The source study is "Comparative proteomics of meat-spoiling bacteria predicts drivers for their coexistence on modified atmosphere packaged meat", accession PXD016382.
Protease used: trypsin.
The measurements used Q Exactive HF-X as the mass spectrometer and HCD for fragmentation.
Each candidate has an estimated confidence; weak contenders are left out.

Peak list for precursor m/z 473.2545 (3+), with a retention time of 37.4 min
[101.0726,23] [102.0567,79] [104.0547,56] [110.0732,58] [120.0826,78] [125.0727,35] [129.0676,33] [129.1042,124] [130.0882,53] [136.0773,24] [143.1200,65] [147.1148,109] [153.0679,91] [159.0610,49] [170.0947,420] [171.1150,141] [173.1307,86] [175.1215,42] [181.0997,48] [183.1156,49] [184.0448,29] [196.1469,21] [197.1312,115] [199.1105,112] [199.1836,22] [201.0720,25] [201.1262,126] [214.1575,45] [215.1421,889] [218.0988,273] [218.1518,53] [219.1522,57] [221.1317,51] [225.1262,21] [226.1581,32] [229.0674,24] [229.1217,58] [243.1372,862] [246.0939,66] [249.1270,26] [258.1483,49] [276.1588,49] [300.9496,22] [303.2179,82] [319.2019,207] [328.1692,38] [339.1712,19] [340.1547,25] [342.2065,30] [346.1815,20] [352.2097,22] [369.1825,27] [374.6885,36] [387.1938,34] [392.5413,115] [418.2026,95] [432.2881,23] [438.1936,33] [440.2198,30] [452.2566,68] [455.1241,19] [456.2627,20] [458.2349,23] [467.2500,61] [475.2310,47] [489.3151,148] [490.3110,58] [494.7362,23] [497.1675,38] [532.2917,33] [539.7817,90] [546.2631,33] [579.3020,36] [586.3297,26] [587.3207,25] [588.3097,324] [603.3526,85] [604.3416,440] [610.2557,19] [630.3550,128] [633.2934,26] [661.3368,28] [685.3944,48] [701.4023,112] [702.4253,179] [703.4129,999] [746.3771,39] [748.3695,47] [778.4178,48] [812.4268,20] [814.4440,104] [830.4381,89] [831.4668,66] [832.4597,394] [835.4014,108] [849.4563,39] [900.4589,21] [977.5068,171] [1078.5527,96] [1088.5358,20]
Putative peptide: QIDLISSENDKR, 90%
Formula: C58H100N18O23; Calculated monoisotopic mass: 1416.7209 Da; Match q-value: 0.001; Source protein: Chromosome partition protein Smc (smc, A0AAW9JV18); Residues: 791-802; Measured neutral mass: 1416.742 Da; Order not fixed by the main ion series: Q1-I5, N9-D10
Annotated peaks: a1 at 101.0726, E immonium at 102.0567, y1 at 175.1215, a2 at 214.1575, b2-NH3 at 225.1262, y2 at 303.2179, b3-H2O at 339.1712, b3-NH3 at 340.1547, y6^2 at 374.6885, y7^2 at 418.2026, b4-H2O at 452.2566, prec-H2O^3 at 467.2500, y4 at 532.2917, y5 at 661.3368, y6 at 748.3695, y7 at 835.4014
Likely also present: IEVNGITAK, 2+, precursor 472.78. Ions: y1 at 147.1148, y2 at 218.1518, b2 at 243.1372, y3 at 319.2019, b3 at 342.2065, y4 at 432.2881, y6 at 603.3526, y7 at 702.4253, y8 at 831.4668